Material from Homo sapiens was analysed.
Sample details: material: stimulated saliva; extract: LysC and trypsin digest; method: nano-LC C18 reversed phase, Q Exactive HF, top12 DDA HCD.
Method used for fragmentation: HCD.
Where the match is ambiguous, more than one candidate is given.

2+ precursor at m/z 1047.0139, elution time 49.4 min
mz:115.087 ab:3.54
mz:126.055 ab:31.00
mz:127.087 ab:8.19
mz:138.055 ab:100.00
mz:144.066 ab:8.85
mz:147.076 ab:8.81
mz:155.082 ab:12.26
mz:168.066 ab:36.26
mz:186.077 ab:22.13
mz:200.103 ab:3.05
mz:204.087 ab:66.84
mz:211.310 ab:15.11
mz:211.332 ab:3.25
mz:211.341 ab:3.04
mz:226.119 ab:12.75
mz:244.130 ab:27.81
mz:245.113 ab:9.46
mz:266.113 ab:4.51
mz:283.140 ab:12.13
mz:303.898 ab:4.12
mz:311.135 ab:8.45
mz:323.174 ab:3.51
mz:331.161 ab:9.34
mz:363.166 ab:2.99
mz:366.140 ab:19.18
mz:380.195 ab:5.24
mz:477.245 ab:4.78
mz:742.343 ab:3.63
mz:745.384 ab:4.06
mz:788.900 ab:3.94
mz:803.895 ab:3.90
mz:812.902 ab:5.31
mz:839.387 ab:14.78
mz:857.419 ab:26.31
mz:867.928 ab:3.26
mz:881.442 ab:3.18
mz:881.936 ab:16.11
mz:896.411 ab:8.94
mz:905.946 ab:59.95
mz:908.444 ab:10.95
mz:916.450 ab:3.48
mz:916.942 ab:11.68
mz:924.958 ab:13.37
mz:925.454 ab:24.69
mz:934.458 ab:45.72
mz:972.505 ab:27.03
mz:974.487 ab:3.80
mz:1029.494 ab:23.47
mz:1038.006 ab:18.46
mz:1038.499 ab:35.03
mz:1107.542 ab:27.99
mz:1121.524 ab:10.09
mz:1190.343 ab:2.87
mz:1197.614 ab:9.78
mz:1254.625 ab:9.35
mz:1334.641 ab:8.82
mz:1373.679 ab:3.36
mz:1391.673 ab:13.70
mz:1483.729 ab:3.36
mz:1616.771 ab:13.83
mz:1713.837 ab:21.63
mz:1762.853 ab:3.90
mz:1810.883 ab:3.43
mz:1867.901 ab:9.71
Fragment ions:
147.076 y1
244.130 y2
331.161 y3
742.343 y7
839.387 y8
896.411 y9
1121.524 y11
1334.641 y13
1391.673 y14
1616.771 y16
1713.837 y17
857.419 y17^2+
1810.883 y18
905.946 y18^2+
1867.901 y19
934.458 y19^2+
226.119 b2
283.140 b3
380.195 b4
477.245 b5
972.505 b10
1197.614 b12
1254.625 b13
788.900 b16^2+
1762.853 b18
881.936 b18^2+
925.454 b19^2+
266.113 b3-NH3
363.166 b4-NH3
916.450 b19-H2O^2+
916.942 b19-NH3^2+
1038.006 precursor-H2O^2+
1038.499 precursor-NH3^2+
127.087 int(GP-CO)
155.082 int(GP)
323.174 int(PPQ)
Candidate: PQGPPPQGGRPQGPPQGQ[+0.9840]SPQ - 80%; alternatively PQGPPPQGGRPQGPPQ[+0.9840]GQSPQ - 15%
The fragments leave the site open.
Protein: Salivary acidic proline-rich phosphoprotein 1/2 (PRH1, P02810) | Location: 146-166